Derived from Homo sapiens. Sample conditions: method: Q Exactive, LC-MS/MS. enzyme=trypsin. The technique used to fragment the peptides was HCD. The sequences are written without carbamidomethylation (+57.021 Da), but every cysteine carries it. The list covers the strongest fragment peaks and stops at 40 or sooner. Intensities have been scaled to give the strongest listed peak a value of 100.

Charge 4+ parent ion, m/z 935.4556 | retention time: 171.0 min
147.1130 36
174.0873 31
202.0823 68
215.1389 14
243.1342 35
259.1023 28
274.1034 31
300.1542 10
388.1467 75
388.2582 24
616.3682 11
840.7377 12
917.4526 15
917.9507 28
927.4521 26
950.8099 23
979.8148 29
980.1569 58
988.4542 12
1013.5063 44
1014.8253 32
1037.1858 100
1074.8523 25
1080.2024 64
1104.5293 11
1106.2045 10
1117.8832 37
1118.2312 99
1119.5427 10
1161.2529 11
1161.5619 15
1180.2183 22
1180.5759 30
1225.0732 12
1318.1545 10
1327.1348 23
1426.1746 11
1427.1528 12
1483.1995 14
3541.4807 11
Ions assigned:
y1: 147.1130
y3: 388.2582
y5: 616.3682
y15++: 917.4526
y25+++: 950.8099
y26+++: 979.8148
y27+++: 1013.5063
y28+++: 1037.1858
y29+++: 1080.2024
y30+++: 1117.8832
b2: 202.0823
b3: 259.1023
b4: 388.1467
a2: 174.0873
int. EL-CO: 215.1389
int. EL: 243.1342
int. SGE: 274.1034
int. GEL: 300.1542
y15++ M+1: 917.9507
y26+++ M+1: 980.1569
Interpretation: NSGELEATSAFLASGQRADGYPIWSRQDDIDLQK, fairly confident, 90%
Theoretical neutral mass: 3737.7921 Da | Mass error: +0.3 ppm | Explained intensity: 65% | From protein: Telomeric repeat-binding factor 2-interacting protein 1 (TERF2IP, Q9NYB0) | Position in protein: 339-372 | Protein's organism: Homo sapiens | Neutral mass: 3737.793 Da